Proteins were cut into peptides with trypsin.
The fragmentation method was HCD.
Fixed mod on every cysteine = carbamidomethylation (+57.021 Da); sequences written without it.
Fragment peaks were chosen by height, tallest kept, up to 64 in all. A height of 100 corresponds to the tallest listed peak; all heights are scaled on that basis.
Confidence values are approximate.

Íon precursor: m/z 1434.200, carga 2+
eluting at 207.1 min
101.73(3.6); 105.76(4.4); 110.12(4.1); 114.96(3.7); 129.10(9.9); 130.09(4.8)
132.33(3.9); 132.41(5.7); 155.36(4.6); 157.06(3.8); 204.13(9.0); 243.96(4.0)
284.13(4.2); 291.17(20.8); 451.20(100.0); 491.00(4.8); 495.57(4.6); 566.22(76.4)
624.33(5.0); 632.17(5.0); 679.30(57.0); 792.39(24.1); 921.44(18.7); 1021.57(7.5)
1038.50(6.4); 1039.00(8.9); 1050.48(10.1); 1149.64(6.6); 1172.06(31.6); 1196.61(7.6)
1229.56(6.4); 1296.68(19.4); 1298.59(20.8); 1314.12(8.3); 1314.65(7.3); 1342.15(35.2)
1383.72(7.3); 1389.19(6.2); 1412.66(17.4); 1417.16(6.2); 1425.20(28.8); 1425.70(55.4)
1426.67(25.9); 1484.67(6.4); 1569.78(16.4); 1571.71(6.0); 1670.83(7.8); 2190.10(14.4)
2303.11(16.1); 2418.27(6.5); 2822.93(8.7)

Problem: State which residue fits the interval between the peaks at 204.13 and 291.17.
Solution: The spacing comes out at 87.04. That corresponds to serine (S), residue mass 87.03.

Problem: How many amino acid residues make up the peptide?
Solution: 26 residues in total.

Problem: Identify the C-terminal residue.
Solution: Lysine (K).

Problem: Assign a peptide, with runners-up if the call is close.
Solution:
- AIGPADVIQRQFSGETFEEIIDCSGK - high, 99%

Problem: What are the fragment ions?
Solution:
129.10 y1-H2O
130.09 y1-NH3
204.13 y2
291.17 y3
451.20 y4
566.22 y5
624.33 b7
679.30 y6
792.39 y7
921.44 y8
1021.57 b10
1038.50 b19^2+
1039.00 b19^2+ M+1
1050.48 y9
1149.64 b11
1172.06 y20^2+
1229.56 y21^2+
1298.59 y11
1342.15 y24^2+
1383.72 b13
1425.20 parent-H2O^2+
1425.70 parent-NH3^2+
1484.67 y13
1569.78 b15
1571.71 y14
1670.83 b16

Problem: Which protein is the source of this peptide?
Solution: Probable imidazolonepropionase (AMDHD1, Q96NU7), residues 52 to 77.

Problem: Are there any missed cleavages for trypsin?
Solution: Uncut after R10; total 1.

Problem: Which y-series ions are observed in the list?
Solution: y2, y3, y4, y5, y6, y7, y8, y9, y11, y13, y14, y20, y21 and y24.